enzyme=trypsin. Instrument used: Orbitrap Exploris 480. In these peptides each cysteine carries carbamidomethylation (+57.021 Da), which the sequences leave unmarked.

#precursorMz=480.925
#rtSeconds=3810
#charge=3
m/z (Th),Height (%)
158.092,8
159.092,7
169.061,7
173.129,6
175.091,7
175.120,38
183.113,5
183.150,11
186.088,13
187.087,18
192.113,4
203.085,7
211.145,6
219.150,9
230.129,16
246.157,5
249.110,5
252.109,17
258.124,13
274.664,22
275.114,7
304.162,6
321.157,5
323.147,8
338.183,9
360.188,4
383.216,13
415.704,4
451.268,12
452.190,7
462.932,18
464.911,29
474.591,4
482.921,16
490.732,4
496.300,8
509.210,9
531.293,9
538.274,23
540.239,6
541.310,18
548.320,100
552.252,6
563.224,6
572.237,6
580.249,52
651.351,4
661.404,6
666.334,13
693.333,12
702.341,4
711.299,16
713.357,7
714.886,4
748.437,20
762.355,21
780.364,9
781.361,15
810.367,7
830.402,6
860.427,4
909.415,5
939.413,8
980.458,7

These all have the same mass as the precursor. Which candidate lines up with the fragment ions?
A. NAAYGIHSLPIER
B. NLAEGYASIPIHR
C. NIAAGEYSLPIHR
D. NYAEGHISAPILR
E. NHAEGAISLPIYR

(E)
Matches among the b and y ions: 3 for A, 1 for B, 1 for C, 1 for D and 14 for E.

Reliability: almost certain
Fragment matches:
| m/z | ion |
|---|---|
| 175.120 | y1+ |
| 338.183 | y2+ |
| 451.268 | y3+ |
| 548.320 | y4+ |
| 274.664 | y4++ |
| 661.404 | y5+ |
| 748.437 | y6+ |
| 252.109 | b2+ |
| 323.147 | b3+ |
| 452.190 | b4+ |
| 509.210 | b5+ |
| 580.249 | b6+ |
| 693.333 | b7+ |
| 780.364 | b8+ |
| 158.092 | y1-NH3+ |
| 321.157 | y2-NH3+ |
| 531.293 | y4-NH3+ |
| 563.224 | b6-NH3+ |
| 762.355 | b8-H2O+ |
| 552.252 | a6+ |
| 183.150 | int. LP-CO |
| 211.145 | int. LP |
Another precursor seems to contribute: AWMAAQDQPHER [z=3] - b2+ 258.124, y2+ 304.162, y4+ 538.274, y5+ 666.334, y6+ 781.361, y7+ 909.415, y8+ 980.458